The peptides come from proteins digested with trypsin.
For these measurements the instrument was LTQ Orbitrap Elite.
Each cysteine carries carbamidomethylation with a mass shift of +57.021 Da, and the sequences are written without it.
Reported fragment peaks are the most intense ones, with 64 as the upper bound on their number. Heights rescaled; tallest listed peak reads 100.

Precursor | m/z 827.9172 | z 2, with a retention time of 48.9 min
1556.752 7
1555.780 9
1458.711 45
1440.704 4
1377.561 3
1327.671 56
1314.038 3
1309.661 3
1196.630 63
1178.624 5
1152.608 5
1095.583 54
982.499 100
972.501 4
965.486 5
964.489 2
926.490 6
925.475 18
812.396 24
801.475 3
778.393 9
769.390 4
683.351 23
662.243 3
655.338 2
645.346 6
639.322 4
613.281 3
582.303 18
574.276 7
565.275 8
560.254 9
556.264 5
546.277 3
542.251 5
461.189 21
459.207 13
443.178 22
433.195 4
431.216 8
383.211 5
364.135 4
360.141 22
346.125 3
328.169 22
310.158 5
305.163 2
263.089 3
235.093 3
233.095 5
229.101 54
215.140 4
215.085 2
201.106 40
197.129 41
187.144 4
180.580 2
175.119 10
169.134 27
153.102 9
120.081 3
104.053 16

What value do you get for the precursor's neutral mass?
The expression (m/z − 1.00728) × 2 evaluates to 1653.820 Da.

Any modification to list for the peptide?
None to report.

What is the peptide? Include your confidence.
PMMTLRLETPYFR (0.90)

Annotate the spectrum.
175.119 = y1; 582.303 = y4; 683.351 = y5; 812.396 = y6; 925.475 = y7; 229.101 = b2; 360.141 = b3; 461.189 = b4; 574.276 = b5; 972.501 = b8; 305.163 = y2-17; 565.275 = y4-17; 443.178 = b4-18; 556.264 = b5-18; 201.106 = a2; 433.195 = a4; 546.277 = a5; 346.125 = int MMT-18; 364.135 = int MMT; 104.053 = M immonium; 120.081 = F immonium

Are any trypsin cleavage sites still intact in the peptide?
1, after R6.

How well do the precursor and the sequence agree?
theoretical_mz=827.9258; error=-10.4 ppm.

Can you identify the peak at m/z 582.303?
The ion y4 accounts for m/z 582.303: the last 4 residues (PYFR), charge 1+.